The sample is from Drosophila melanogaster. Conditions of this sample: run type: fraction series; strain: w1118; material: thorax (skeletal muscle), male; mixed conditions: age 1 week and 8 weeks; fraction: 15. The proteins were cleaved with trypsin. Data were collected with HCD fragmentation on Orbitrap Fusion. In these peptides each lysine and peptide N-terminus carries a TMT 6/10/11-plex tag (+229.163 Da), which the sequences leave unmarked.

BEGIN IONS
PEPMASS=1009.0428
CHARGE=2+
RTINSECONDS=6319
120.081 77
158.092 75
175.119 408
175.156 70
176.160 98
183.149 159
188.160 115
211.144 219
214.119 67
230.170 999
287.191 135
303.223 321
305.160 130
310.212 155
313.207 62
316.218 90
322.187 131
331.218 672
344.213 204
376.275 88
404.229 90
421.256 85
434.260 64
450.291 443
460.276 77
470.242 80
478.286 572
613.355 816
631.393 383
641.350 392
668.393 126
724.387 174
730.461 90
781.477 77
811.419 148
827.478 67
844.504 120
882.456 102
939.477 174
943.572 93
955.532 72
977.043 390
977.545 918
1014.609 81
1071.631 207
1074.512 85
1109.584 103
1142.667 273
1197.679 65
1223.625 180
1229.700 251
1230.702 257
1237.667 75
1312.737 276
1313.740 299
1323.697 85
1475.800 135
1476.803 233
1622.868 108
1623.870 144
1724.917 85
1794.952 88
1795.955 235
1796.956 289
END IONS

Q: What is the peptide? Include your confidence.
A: {"TFYM[+15.9949]SAGAVNVPIVFR": 0.99}

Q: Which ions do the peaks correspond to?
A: y1 at 175.12, y2 at 322.19, y3 at 421.26, y5 at 631.39, y6 at 730.46, y7 at 844.50, y8 at 943.57, y9 at 1014.61, y10 at 1071.63, y11 at 1142.67, y12 at 1229.70, b1 at 331.22, b2 at 478.29, b3 at 641.35, b8 at 1074.51, y1-NH3 at 158.09, y2-NH3 at 305.16, y3-NH3 at 404.23, y7-NH3 at 827.48, y13-CH4SO at 1312.74, y14-CH4SO at 1475.80, y15-CH4SO at 1622.87, b2-H2O at 460.28, b4-CH4SO at 724.39, b5-CH4SO at 811.42, b6-CH4SO at 882.46, b7-CH4SO at 939.48, b9-CH4SO at 1109.58, b10-CH4SO at 1223.63, a1 at 303.22, a2 at 450.29, a3 at 613.36, prec-CH4SO++ at 977.04, internal PI-CO at 183.15, internal PI at 211.14, internal VN at 214.12, internal VPI at 310.21, imm F at 120.08, cleaved tag at 230.17, y12 iso1 at 1230.70, y13-CH4SO iso1 at 1313.74, y14-CH4SO iso1 at 1476.80, y15-CH4SO iso1 at 1623.87

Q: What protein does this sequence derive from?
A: Pyruvate dehydrogenase E1 component subunit beta, mitochondrial (Pdhb, Q7K5K3), residues 126 to 141.

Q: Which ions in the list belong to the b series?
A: b1, b2, b3 and b8.

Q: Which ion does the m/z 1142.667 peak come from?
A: The m/z 1142.667 peak is y11, meaning the last 11 residues (AGAVNVPIVFR), charge 1+.

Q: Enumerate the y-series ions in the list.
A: y1, y2, y3, y5, y6, y7, y8, y9, y10, y11 and y12.